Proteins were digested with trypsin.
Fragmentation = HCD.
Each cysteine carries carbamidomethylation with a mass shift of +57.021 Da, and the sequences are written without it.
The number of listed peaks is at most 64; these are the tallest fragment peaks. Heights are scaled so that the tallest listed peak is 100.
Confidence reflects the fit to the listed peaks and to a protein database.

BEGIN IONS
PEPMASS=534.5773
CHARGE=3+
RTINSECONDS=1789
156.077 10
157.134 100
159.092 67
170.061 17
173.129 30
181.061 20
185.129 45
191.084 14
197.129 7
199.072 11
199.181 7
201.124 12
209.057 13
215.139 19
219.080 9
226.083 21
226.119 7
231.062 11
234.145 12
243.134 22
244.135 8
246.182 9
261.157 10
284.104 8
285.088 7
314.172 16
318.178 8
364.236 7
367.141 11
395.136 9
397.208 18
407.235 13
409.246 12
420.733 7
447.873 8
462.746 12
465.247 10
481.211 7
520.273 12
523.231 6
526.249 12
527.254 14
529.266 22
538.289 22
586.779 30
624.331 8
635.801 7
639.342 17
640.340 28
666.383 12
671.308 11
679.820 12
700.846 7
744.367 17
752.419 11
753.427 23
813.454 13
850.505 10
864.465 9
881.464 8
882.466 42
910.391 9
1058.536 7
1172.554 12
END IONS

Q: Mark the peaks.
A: y2 = 246.182, y3 = 409.246, y4 = 538.289, y5 = 666.383, y6 = 813.454, y6 2+ = 407.235, y8 2+ = 529.266, y9 = 1172.554, y9 2+ = 586.779, y10 2+ = 679.820, y7-H2O 2+ = 462.746, y10-NH3 2+ = 671.308, b2-H2O = 226.083, immonium W = 159.092

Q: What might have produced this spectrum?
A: ENWDDEFKEYVK
Reliability: 99%
Likely interfering peptide: ALEILEYSK [z=2] - b2 = 185.129, y2 = 234.145, b3 = 314.172, y3 = 397.208, y5 = 639.342, y6 = 752.419, y7 = 881.464